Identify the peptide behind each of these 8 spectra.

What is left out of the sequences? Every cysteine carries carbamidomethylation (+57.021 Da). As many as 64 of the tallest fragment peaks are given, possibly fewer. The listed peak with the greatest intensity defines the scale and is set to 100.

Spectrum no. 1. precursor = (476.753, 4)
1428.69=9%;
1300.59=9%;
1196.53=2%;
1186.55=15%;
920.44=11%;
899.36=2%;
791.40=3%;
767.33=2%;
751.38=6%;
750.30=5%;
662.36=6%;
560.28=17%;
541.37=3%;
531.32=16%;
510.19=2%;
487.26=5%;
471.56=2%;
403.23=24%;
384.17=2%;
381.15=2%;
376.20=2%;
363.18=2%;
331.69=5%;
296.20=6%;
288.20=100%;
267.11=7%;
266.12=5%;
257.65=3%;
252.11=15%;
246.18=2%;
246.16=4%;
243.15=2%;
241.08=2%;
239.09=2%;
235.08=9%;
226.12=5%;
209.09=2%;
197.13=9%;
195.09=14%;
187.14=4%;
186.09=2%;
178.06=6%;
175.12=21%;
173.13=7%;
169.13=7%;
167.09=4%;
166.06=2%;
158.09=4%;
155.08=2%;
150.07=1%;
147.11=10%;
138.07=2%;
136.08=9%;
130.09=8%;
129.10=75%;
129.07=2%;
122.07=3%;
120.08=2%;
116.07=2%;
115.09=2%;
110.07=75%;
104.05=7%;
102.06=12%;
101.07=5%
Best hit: GHALEHHNTTQHPVVVK
Estimated probability: 90%
Modified residues: none
Elemental formula: C83H130N28O24
Protein: Ubiquitin carboxyl-terminal hydrolase (Tb03.48K5.520, Q582Q1)
Taxon: Trypanosoma brucei
Peaks accounted for:
1428.69=9% (unknown);
1300.59=9% (unknown);
1196.53=2% (unknown);
1186.55=15% (unknown);
920.44=11% (unknown);
899.36=2% (unknown);
791.40=3% (unknown);
767.33=2% (unknown);
751.38=6% (unknown);
750.30=5% (unknown);
662.36=6% (unknown);
560.28=17% (unknown);
541.37=3% (y5+);
531.32=16% (unknown);
510.19=2% (unknown);
487.26=5% (unknown);
471.56=2% (unknown);
403.23=24% (unknown);
384.17=2% (unknown);
381.15=2% (unknown);
376.20=2% (unknown);
363.18=2% (internal-QHP);
331.69=5% (unknown);
296.20=6% (internal-PVV);
288.20=100% (unknown);
267.11=7% (unknown);
266.12=5% (b3+);
257.65=3% (unknown);
252.11=15% (unknown);
246.18=2% (y2+);
246.16=4% (unknown);
243.15=2% (unknown);
241.08=2% (unknown);
239.09=2% (unknown);
235.08=9% (unknown);
226.12=5% (unknown);
209.09=2% (unknown);
197.13=9% (unknown);
195.09=14% (b2+);
187.14=4% (unknown);
186.09=2% (unknown);
178.06=6% (unknown);
175.12=21% (unknown);
173.13=7% (y3++);
169.13=7% (unknown);
167.09=4% (a2+);
166.06=2% (unknown);
158.09=4% (unknown);
155.08=2% (unknown);
150.07=1% (unknown);
147.11=10% (y1+);
138.07=2% (unknown);
136.08=9% (unknown);
130.09=8% (y1-NH3+);
129.10=75% (y1-H2O+);
129.07=2% (unknown);
122.07=3% (unknown);
120.08=2% (unknown);
116.07=2% (unknown);
115.09=2% (unknown);
110.07=75% (imm(H));
104.05=7% (unknown);
102.06=12% (imm(E));
101.07=5% (imm(Q))

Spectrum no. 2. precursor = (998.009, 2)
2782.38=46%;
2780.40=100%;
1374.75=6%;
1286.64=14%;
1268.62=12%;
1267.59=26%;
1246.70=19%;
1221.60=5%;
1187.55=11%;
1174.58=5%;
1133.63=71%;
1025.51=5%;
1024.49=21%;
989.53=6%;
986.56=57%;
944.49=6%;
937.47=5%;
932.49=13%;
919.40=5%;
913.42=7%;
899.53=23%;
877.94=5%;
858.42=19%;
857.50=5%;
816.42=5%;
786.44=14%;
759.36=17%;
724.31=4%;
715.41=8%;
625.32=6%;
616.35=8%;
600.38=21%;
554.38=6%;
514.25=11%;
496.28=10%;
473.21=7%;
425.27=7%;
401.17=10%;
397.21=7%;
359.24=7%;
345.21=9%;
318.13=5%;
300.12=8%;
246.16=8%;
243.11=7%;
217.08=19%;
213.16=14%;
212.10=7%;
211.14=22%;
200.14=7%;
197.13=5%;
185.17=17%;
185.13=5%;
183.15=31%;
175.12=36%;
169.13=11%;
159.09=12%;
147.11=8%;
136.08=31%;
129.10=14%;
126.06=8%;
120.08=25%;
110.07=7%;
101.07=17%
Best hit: TDTTDSQLFSLADLQLAR
Estimated probability: 99%
Modified residues: none
Elemental formula: C85H139N23O32
Protein: Ubiquitin carboxyl-terminal hydrolase, putative (Tb09.211.4270, Q38D83)
Taxon: Trypanosoma brucei
Peaks accounted for:
2782.38=46% (unknown);
2780.40=100% (unknown);
1374.75=6% (y12+);
1286.64=14% (unknown);
1268.62=12% (unknown);
1267.59=26% (unknown);
1246.70=19% (y11+);
1221.60=5% (unknown);
1187.55=11% (unknown);
1174.58=5% (unknown);
1133.63=71% (y10+);
1025.51=5% (unknown);
1024.49=21% (unknown);
989.53=6% (unknown);
986.56=57% (y9+);
944.49=6% (unknown);
937.47=5% (unknown);
932.49=13% (unknown);
919.40=5% (unknown);
913.42=7% (unknown);
899.53=23% (y8+);
877.94=5% (unknown);
858.42=19% (unknown);
857.50=5% (unknown);
816.42=5% (unknown);
786.44=14% (y7+);
759.36=17% (unknown);
724.31=4% (unknown);
715.41=8% (y6+);
625.32=6% (unknown);
616.35=8% (unknown);
600.38=21% (y5+);
554.38=6% (unknown);
514.25=11% (unknown);
496.28=10% (unknown);
473.21=7% (unknown);
425.27=7% (unknown);
401.17=10% (b4-H2O+);
397.21=7% (unknown);
359.24=7% (y3+);
345.21=9% (unknown);
318.13=5% (b3+);
300.12=8% (b3-H2O+);
246.16=8% (y2+);
243.11=7% (unknown);
217.08=19% (b2+);
213.16=14% (unknown);
212.10=7% (unknown);
211.14=22% (unknown);
200.14=7% (unknown);
197.13=5% (unknown);
185.17=17% (unknown);
185.13=5% (unknown);
183.15=31% (unknown);
175.12=36% (y1+);
169.13=11% (unknown);
159.09=12% (unknown);
147.11=8% (unknown);
136.08=31% (unknown);
129.10=14% (unknown);
126.06=8% (unknown);
120.08=25% (imm(F));
110.07=7% (unknown);
101.07=17% (imm(Q))

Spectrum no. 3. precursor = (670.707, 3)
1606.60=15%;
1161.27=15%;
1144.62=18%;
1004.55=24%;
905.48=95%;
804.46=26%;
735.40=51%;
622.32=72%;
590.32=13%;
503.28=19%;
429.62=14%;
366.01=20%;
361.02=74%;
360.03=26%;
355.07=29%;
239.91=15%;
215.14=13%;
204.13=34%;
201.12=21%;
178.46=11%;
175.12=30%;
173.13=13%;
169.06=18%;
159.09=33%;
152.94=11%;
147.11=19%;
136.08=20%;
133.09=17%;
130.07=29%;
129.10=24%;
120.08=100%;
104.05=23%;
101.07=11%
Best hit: IFLRPYDVASLLAAFEGK
Estimated probability: 90%
Modified residues: none
Elemental formula: C96H148N22O25
Protein: Uncharacterized protein (Tb11.55.0010, Q386Y4)
Taxon: Trypanosoma brucei
Peaks accounted for:
1606.60=15% (unknown);
1161.27=15% (unknown);
1144.62=18% (b10-H2O+);
1004.55=24% (b8+);
905.48=95% (b7+);
804.46=26% (unknown);
735.40=51% (y7+);
622.32=72% (y6+);
590.32=13% (unknown);
503.28=19% (unknown);
429.62=14% (unknown);
366.01=20% (unknown);
361.02=74% (unknown);
360.03=26% (unknown);
355.07=29% (unknown);
239.91=15% (unknown);
215.14=13% (unknown);
204.13=34% (y2+);
201.12=21% (internal-SL);
178.46=11% (unknown);
175.12=30% (unknown);
173.13=13% (internal-SL-CO);
169.06=18% (unknown);
159.09=33% (unknown);
152.94=11% (unknown);
147.11=19% (y1+);
136.08=20% (imm(Y));
133.09=17% (unknown);
130.07=29% (unknown);
129.10=24% (y1-H2O+);
120.08=100% (imm(F));
104.05=23% (unknown);
101.07=11% (unknown)

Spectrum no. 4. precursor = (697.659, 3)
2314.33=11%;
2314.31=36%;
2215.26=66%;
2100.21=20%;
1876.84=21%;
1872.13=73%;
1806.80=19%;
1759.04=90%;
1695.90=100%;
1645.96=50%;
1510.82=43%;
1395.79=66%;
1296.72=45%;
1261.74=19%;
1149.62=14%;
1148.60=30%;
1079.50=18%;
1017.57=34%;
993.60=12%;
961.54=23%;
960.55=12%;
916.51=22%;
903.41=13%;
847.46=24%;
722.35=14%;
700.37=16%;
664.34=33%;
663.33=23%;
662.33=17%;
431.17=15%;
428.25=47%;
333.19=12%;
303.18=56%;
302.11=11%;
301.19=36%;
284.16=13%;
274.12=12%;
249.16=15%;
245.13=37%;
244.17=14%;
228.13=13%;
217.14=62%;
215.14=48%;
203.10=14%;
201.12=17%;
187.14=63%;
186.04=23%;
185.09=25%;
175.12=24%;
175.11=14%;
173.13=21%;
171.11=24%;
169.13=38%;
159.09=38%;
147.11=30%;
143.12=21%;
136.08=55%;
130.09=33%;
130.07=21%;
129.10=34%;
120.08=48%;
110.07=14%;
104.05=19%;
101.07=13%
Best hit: TLAPMMMHVDEIGEDFVR
Estimated probability: 90%
Modified residues: none
Elemental formula: C90H143N23O28S3
Protein: Fibronectin type-III domain-containing protein (Tb09.160.0650, Q38FX4)
Taxon: Trypanosoma brucei
Peaks accounted for:
2314.33=11% (unknown);
2314.31=36% (unknown);
2215.26=66% (unknown);
2100.21=20% (unknown);
1876.84=21% (y16+);
1872.13=73% (unknown);
1806.80=19% (unknown);
1759.04=90% (unknown);
1695.90=100% (unknown);
1645.96=50% (unknown);
1510.82=43% (unknown);
1395.79=66% (unknown);
1296.72=45% (unknown);
1261.74=19% (unknown);
1149.62=14% (unknown);
1148.60=30% (unknown);
1079.50=18% (y9+);
1017.57=34% (unknown);
993.60=12% (unknown);
961.54=23% (unknown);
960.55=12% (unknown);
916.51=22% (unknown);
903.41=13% (y15++);
847.46=24% (unknown);
722.35=14% (y6+);
700.37=16% (unknown);
664.34=33% (unknown);
663.33=23% (unknown);
662.33=17% (unknown);
431.17=15% (unknown);
428.25=47% (unknown);
333.19=12% (unknown);
303.18=56% (unknown);
302.11=11% (unknown);
301.19=36% (unknown);
284.16=13% (unknown);
274.12=12% (unknown);
249.16=15% (unknown);
245.13=37% (unknown);
244.17=14% (unknown);
228.13=13% (unknown);
217.14=62% (unknown);
215.14=48% (b2+);
203.10=14% (unknown);
201.12=17% (unknown);
187.14=63% (a2+);
186.04=23% (unknown);
185.09=25% (unknown);
175.12=24% (y1+);
175.11=14% (unknown);
173.13=21% (unknown);
171.11=24% (unknown);
169.13=38% (unknown);
159.09=38% (unknown);
147.11=30% (unknown);
143.12=21% (unknown);
136.08=55% (unknown);
130.09=33% (unknown);
130.07=21% (unknown);
129.10=34% (unknown);
120.08=48% (imm(F));
110.07=14% (imm(H));
104.05=19% (imm(M));
101.07=13% (unknown)

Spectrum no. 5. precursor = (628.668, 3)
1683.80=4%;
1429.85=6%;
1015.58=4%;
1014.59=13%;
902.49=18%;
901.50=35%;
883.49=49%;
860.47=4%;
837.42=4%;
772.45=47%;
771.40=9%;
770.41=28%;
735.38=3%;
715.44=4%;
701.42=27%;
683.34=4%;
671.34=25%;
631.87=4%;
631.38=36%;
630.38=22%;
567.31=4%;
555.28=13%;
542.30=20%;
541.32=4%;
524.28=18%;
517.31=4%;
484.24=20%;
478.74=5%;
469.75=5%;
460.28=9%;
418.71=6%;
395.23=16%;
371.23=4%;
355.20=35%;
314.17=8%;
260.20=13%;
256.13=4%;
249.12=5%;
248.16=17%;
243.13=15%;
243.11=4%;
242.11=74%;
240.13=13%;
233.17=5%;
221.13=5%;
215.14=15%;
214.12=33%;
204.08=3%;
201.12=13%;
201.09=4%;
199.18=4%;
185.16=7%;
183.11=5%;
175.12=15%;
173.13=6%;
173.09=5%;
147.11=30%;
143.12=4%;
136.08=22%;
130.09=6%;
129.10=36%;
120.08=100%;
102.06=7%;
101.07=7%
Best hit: EGVKQPNTFLVEFFTK
Estimated probability: 90%
Modified residues: none
Elemental formula: C89H134N20O25
Protein: Protein kinase A regulatory subunit (Tb11.02.2210, Q385V6)
Taxon: Trypanosoma brucei
Peaks accounted for:
1683.80=4% (unknown);
1429.85=6% (unknown);
1015.58=4% (unknown);
1014.59=13% (unknown);
902.49=18% (unknown);
901.50=35% (unknown);
883.49=49% (y7+);
860.47=4% (unknown);
837.42=4% (b8-NH3+);
772.45=47% (unknown);
771.40=9% (unknown);
770.41=28% (y6+);
735.38=3% (b7-H2O+);
715.44=4% (unknown);
701.42=27% (unknown);
683.34=4% (unknown);
671.34=25% (y5+);
631.87=4% (unknown);
631.38=36% (unknown);
630.38=22% (unknown);
567.31=4% (unknown);
555.28=13% (unknown);
542.30=20% (b5+);
541.32=4% (unknown);
524.28=18% (b5-H2O+);
517.31=4% (unknown);
484.24=20% (unknown);
478.74=5% (unknown);
469.75=5% (unknown);
460.28=9% (unknown);
418.71=6% (b8-H2O++);
395.23=16% (y3+);
371.23=4% (unknown);
355.20=35% (unknown);
314.17=8% (unknown);
260.20=13% (unknown);
256.13=4% (unknown);
249.12=5% (unknown);
248.16=17% (y2+);
243.13=15% (unknown);
243.11=4% (unknown);
242.11=74% (unknown);
240.13=13% (unknown);
233.17=5% (unknown);
221.13=5% (unknown);
215.14=15% (unknown);
214.12=33% (unknown);
204.08=3% (unknown);
201.12=13% (unknown);
201.09=4% (unknown);
199.18=4% (unknown);
185.16=7% (unknown);
183.11=5% (unknown);
175.12=15% (unknown);
173.13=6% (unknown);
173.09=5% (unknown);
147.11=30% (y1+);
143.12=4% (unknown);
136.08=22% (unknown);
130.09=6% (y1-NH3+);
129.10=36% (y1-H2O+);
120.08=100% (imm(F));
102.06=7% (a1+);
101.07=7% (imm(Q))

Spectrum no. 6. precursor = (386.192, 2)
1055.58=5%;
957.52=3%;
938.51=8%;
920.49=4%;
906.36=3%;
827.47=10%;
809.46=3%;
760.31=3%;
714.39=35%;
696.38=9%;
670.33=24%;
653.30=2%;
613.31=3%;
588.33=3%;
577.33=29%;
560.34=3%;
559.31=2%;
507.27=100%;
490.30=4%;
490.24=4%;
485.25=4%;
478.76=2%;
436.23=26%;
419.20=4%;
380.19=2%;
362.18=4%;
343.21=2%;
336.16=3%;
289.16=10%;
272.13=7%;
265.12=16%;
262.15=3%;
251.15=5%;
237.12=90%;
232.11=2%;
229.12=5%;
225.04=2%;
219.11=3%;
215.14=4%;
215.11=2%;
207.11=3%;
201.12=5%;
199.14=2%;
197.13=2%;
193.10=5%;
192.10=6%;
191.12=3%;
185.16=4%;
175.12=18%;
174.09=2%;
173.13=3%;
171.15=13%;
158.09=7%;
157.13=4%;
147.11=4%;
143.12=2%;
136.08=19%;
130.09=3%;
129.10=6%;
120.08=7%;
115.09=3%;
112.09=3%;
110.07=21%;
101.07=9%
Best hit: TYAFGGR
Estimated probability: 99%
Modified residues: none
Elemental formula: C35H50N10O10
Peaks accounted for:
1055.58=5% (unknown);
957.52=3% (unknown);
938.51=8% (unknown);
920.49=4% (unknown);
906.36=3% (unknown);
827.47=10% (unknown);
809.46=3% (unknown);
760.31=3% (unknown);
714.39=35% (unknown);
696.38=9% (unknown);
670.33=24% (y6+);
653.30=2% (y6-NH3+);
613.31=3% (unknown);
588.33=3% (unknown);
577.33=29% (unknown);
560.34=3% (unknown);
559.31=2% (unknown);
507.27=100% (y5+);
490.30=4% (unknown);
490.24=4% (y5-NH3+);
485.25=4% (unknown);
478.76=2% (unknown);
436.23=26% (y4+);
419.20=4% (y4-NH3+);
380.19=2% (unknown);
362.18=4% (unknown);
343.21=2% (unknown);
336.16=3% (b3+);
289.16=10% (y3+);
272.13=7% (y3-NH3+);
265.12=16% (b2+);
262.15=3% (unknown);
251.15=5% (unknown);
237.12=90% (a2+);
232.11=2% (unknown);
229.12=5% (unknown);
225.04=2% (unknown);
219.11=3% (internal-AF);
215.14=4% (unknown);
215.11=2% (y2-NH3+);
207.11=3% (unknown);
201.12=5% (unknown);
199.14=2% (unknown);
197.13=2% (unknown);
193.10=5% (unknown);
192.10=6% (unknown);
191.12=3% (internal-AF-CO);
185.16=4% (unknown);
175.12=18% (y1+);
174.09=2% (unknown);
173.13=3% (unknown);
171.15=13% (unknown);
158.09=7% (y1-NH3+);
157.13=4% (unknown);
147.11=4% (unknown);
143.12=2% (unknown);
136.08=19% (imm(Y));
130.09=3% (unknown);
129.10=6% (unknown);
120.08=7% (imm(F));
115.09=3% (unknown);
112.09=3% (imm(R-NH3));
110.07=21% (unknown);
101.07=9% (unknown)

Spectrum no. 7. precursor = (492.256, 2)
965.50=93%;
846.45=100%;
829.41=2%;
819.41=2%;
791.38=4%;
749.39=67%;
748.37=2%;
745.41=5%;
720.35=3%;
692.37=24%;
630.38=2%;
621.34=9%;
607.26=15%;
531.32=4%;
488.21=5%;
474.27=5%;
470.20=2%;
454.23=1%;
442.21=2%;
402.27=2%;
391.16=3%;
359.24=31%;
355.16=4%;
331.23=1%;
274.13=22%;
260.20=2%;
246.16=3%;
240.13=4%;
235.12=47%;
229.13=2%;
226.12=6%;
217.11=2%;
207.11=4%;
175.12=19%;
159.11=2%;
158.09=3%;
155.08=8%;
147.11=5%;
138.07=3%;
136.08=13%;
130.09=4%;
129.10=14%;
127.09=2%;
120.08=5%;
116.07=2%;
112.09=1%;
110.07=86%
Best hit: HPGAFDIAR
Estimated probability: 99%
Modified residues: none
Elemental formula: C44H66N14O12
Protein: 40S ribosomal protein S4 (Tb11.02.1085, Q386F2)
Taxon: Trypanosoma brucei
Peaks accounted for:
965.50=93% (unknown);
846.45=100% (y8+);
829.41=2% (y8-NH3+);
819.41=2% (unknown);
791.38=4% (b8-H2O+);
749.39=67% (y7+);
748.37=2% (unknown);
745.41=5% (unknown);
720.35=3% (b7-H2O+);
692.37=24% (y6+);
630.38=2% (unknown);
621.34=9% (y5+);
607.26=15% (b6-H2O+);
531.32=4% (unknown);
488.21=5% (internal-PGAFD);
474.27=5% (y4+);
470.20=2% (unknown);
454.23=1% (unknown);
442.21=2% (unknown);
402.27=2% (unknown);
391.16=3% (internal-GAFD);
359.24=31% (y3+);
355.16=4% (unknown);
331.23=1% (unknown);
274.13=22% (b3-H2O+);
260.20=2% (unknown);
246.16=3% (y2+);
240.13=4% (unknown);
235.12=47% (b2+);
229.13=2% (y2-NH3+);
226.12=6% (internal-PGA);
217.11=2% (b2-H2O+);
207.11=4% (unknown);
175.12=19% (y1+);
159.11=2% (unknown);
158.09=3% (y1-NH3+);
155.08=8% (internal-PG);
147.11=5% (unknown);
138.07=3% (unknown);
136.08=13% (unknown);
130.09=4% (unknown);
129.10=14% (unknown);
127.09=2% (internal-PG-CO);
120.08=5% (imm(F));
116.07=2% (unknown);
112.09=1% (imm(R-NH3));
110.07=86% (imm(H))

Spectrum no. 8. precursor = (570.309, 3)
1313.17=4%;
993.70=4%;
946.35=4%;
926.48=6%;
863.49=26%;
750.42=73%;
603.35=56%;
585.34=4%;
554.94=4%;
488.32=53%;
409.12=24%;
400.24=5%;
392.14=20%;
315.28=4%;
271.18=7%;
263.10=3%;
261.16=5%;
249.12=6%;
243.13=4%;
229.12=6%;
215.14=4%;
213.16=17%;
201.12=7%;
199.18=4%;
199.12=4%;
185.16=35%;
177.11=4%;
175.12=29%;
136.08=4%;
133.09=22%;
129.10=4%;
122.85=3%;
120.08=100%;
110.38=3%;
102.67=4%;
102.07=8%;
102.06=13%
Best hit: LVFEDIELFDSLLR
Estimated probability: 90%
Modified residues: none
Elemental formula: C80H125N17O24
Protein: Dynein heavy chain, putative (Tb03.27F10.490, Q57WX6)
Taxon: Trypanosoma brucei
Peaks accounted for:
1313.17=4% (unknown);
993.70=4% (unknown);
946.35=4% (unknown);
926.48=6% (unknown);
863.49=26% (y7+);
750.42=73% (y6+);
603.35=56% (y5+);
585.34=4% (y5-H2O+);
554.94=4% (unknown);
488.32=53% (y4+);
409.12=24% (unknown);
400.24=5% (unknown);
392.14=20% (internal-FED);
315.28=4% (unknown);
271.18=7% (y2-NH3+);
263.10=3% (internal-FD);
261.16=5% (internal-LF);
249.12=6% (unknown);
243.13=4% (internal-IE);
229.12=6% (internal-DI);
215.14=4% (internal-IE-CO);
213.16=17% (b2+);
201.12=7% (internal-SL);
199.18=4% (unknown);
199.12=4% (unknown);
185.16=35% (a2+);
177.11=4% (unknown);
175.12=29% (y1+);
136.08=4% (unknown);
133.09=22% (unknown);
129.10=4% (unknown);
122.85=3% (unknown);
120.08=100% (imm(F));
110.38=3% (unknown);
102.67=4% (unknown);
102.07=8% (unknown);
102.06=13% (imm(E))

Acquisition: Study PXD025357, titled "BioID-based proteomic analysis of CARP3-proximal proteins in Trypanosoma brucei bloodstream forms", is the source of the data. Source organism: Trypanosoma brucei. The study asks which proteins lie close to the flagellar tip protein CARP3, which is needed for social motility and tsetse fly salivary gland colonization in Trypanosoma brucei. BioID streptavidin enrichment; short SDS-PAGE single band, reduction, alkylation, in-gel trypsin digest; nanoLC C18 108 min gradient on Q Exactive, positive mode, top-12 data-dependent HCD. Digestion of the proteins employed trypsin. Instrument used: Q Exactive. Charge deconvolution was applied to those fragments whose charge was readable.